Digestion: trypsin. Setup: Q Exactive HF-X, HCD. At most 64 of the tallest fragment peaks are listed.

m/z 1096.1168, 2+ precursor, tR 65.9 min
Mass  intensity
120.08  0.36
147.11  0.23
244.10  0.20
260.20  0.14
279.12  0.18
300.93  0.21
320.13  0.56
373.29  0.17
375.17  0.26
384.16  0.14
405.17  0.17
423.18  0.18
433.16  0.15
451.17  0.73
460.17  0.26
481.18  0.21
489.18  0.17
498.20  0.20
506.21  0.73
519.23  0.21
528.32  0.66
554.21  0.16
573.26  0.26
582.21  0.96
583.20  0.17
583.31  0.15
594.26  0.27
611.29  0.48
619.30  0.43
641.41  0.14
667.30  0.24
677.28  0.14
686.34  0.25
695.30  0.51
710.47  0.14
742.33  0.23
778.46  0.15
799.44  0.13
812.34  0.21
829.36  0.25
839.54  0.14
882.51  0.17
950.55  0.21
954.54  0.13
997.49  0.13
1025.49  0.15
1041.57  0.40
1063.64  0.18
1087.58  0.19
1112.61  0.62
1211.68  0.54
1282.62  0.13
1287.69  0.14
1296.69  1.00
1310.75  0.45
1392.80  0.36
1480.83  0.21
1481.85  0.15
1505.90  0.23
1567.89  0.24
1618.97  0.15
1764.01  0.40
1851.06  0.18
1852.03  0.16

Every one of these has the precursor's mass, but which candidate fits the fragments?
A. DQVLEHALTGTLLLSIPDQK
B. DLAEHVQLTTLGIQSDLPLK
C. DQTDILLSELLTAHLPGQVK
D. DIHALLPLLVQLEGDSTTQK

The answer is C. Matching b and y ions: 2 for A, 2 for B, 12 for C and 1 for D.

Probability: 99%
Peaks accounted for: y1+ (147.11); b2+ (244.10); b4+ (460.17); y5+ (528.32); b5+ (573.26); y6+ (641.41); b6+ (686.34); y7+ (778.46); b7+ (799.44); y9+ (950.55); b9-H2O+ (997.49); y10+ (1063.64); y13+ (1392.80); y14+ (1505.90); y15+ (1618.97)